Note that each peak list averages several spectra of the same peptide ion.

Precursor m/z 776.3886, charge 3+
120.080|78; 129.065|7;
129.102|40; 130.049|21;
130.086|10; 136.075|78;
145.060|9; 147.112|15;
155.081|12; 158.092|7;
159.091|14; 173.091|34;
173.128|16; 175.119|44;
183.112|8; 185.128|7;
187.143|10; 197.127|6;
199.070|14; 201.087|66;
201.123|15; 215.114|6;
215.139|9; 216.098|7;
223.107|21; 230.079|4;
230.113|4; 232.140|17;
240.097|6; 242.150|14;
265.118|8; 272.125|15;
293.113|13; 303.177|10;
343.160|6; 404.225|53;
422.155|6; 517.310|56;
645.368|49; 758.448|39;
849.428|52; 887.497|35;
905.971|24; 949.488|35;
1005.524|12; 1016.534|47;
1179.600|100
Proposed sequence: DEAEALYQTKYQELQITAGR, probable
Modifications: none; Formula: C101H159N27O36; Calculated mass: 2326.1441 Da; Bonds covered: 8 of 19; Species: Homo sapiens
Explained peaks:
- Y immonium, 136.08
- y1-NH3, 158.09
- y1, 175.12
- y2-NH3, 215.11
- internal TAG, 230.11
- y2, 232.14
- internal AEA, 272.13
- y3, 303.18
- y4, 404.23
- y5, 517.31
- y6, 645.37
- y7, 758.45
- y8, 887.50

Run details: Taxonomy: Homo sapiens. Frag. method: HCD.